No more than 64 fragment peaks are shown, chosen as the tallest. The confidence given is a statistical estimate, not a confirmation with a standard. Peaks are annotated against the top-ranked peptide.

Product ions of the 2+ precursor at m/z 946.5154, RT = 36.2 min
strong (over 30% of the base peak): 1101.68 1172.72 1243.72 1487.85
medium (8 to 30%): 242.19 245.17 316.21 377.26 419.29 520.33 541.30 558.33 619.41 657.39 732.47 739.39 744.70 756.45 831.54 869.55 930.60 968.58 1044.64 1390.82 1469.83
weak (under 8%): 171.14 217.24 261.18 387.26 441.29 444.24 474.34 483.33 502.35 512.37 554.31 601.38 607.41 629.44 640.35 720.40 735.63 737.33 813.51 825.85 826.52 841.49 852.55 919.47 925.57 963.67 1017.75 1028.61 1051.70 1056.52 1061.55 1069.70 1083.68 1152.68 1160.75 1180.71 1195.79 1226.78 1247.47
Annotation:
* 261.18 = y2
* 419.29 = y4
* 520.33 = y5
* 619.41 = y6
* 732.47 = y7
* 831.54 = y8
* 930.60 = y9
* 1044.64 = y10
* 1101.68 = y11
* 1172.72 = y12
* 1243.72 = y13
* 1390.82 = y14
* 1487.85 = y15
* 744.70 = y15^2
* 171.14 = b2
* 242.19 = b3
* 720.40 = b7
* 1061.55 = b11
* 1160.75 = b12
* 601.38 = y6-H2O
* 813.51 = y8-H2O
* 1083.68 = y11-H2O
* 1226.78 = y13-NH3
* 1469.83 = y15-H2O
* 387.26 = b4-H2O
* 377.26 = a4
* 474.34 = a5
Top candidate: IGAYPFAAGNVVIVTGTNK
Confidence: 99%
Modified residues: none; Chemical formula: C87H138N22O25; Calculated monoisotopic mass: 1891.0203 Da; Error: -2.2 ppm; Share of listed intensity explained: 68%

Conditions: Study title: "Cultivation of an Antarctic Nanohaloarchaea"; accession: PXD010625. The study cultivates the Antarctic nanohaloarchaeon Candidatus Nanohaloarchaeum antarcticus and shows it depends on the haloarchaeal host Halorubrum lacusprofundi. Proteomics of an enrichment co-culture rich in the nanohaloarchaeon assessed its metabolic pathways and the very large SPEARE protein. Protein from one culture was separated by gel electrophoresis into molecular-weight slices, and each slice was analysed. Recorded for this sample: run type: fraction series; organism: Candidatus Nanohaloarchaeum antarcticus with Halorubrum lacusprofundi (enrichment co-culture); material: cells (whole cell protein extract); extract: SDS-PAGE gel slice, in-gel trypsin digest; fraction: gel slice below 52 kDa. Cleaved with trypsin. The instrument in this experiment was Orbitrap Fusion Lumos. Expect fragment mass errors of up to 0.5 m/z.